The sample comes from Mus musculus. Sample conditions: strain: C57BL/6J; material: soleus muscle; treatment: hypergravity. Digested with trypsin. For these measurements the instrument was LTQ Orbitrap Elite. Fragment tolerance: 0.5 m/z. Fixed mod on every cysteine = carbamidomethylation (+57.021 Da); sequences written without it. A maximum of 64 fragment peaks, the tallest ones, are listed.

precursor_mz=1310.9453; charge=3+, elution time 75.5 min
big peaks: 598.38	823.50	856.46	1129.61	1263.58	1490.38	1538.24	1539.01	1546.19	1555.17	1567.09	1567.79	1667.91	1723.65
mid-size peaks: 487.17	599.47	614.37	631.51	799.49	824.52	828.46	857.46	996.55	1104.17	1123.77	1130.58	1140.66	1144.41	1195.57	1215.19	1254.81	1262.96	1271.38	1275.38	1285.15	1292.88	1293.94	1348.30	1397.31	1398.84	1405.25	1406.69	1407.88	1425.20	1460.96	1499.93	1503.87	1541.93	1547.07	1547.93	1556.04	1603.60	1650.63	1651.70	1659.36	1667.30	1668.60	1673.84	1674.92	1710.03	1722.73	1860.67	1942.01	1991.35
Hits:
* GRTGDSGPAGPPGPPGPPGPPGPPSGGYDFS[Phospho]FLPQPPQEK (confidence 40%)
* GRTGDSGPAGPPGPPGPPGPPGPPS[Phospho]GGYDFSFLPQPPQEK (confidence 20%)
* GRTGDSGPAGPPGPPGPPGPPGPPSGGY[Phospho]DFSFLPQPPQEK (confidence 5%)
* none of these (confidence 35%)
Fragment assignments for the first candidate:
y5	598.38
y7	823.50
y30++	1538.24
y31++	1567.09
y33++	1650.63
y35++	1722.73
b5	487.17
b7	631.51
b9	799.49
b10	856.46
b33++	1555.17
b34++	1603.60
y20-H2O++	1104.17
y35-H3PO4++	1673.84
b7-NH3	614.37
a10	828.46
y5 M+1	599.47
b10 M+1	857.46